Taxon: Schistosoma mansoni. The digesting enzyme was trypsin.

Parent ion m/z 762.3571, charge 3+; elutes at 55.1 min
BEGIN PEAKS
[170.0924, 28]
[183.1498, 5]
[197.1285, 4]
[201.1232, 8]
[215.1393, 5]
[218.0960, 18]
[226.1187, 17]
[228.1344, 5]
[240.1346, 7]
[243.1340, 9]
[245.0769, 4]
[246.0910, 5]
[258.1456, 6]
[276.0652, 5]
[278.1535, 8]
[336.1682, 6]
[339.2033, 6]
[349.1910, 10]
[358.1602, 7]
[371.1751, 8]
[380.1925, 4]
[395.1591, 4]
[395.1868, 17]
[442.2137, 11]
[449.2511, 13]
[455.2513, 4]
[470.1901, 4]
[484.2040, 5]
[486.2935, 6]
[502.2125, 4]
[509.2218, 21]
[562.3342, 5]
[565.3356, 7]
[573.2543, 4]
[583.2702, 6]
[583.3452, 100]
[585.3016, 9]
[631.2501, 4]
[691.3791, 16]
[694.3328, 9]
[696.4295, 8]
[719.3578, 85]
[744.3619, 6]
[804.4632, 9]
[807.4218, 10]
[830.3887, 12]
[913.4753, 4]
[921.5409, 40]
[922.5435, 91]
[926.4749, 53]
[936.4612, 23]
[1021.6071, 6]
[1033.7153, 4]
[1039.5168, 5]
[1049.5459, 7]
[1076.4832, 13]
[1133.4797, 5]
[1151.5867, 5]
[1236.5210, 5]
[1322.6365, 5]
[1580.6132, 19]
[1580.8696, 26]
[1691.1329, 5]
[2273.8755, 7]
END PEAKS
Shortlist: {"NMPTHLIELC[Carbamidomethyl]DNQPLC[Carbamidomethyl]AMK": "confident, 99%"}
Modifications: carbamidomethylation on C10 and carbamidomethylation on C16; Formula: C95H157N27O30S4; Calculated monoisotopic mass: 2284.0473 Da; Explained intensity: 34%; Protein match: Ubiquitin carboxyl-terminal hydrolase 7 (A0A3Q0KIU5); Observed mass: 2284.049 Da; Residues whose order the peaks leave open: N1-M2, P3-L6, D11-Q13, P14-L15, M18-K19
Annotation: y2 at 278.1535, y3 at 349.1910, y4 at 509.2218, y6 at 719.3578, y9 at 1076.4832, y10 at 1236.5210, b2 at 246.0910, b6 at 694.3328, b7 at 807.4218, b8 at 936.4612, b9 at 1049.5459, y7-NH3 at 830.3887, a2 at 218.0960, PTH internal at 336.1682, QPL internal at 339.2033, PLC[Carbamidomethyl] internal at 371.1751, PLC[Carbamidomethyl]A internal at 442.2137, PTHL internal at 449.2511, PTHLI internal at 562.3342, PLC[Carbamidomethyl]AM internal at 573.2543, PTHLIE internal at 691.3791
Likely co-fragmented peptide: GSIEDVPQLPPLEK [z=2] - b3 at 258.1456, y4 at 486.2935, b5 at 502.2125, y5 at 583.3452, y6 at 696.4295, y8 at 921.5409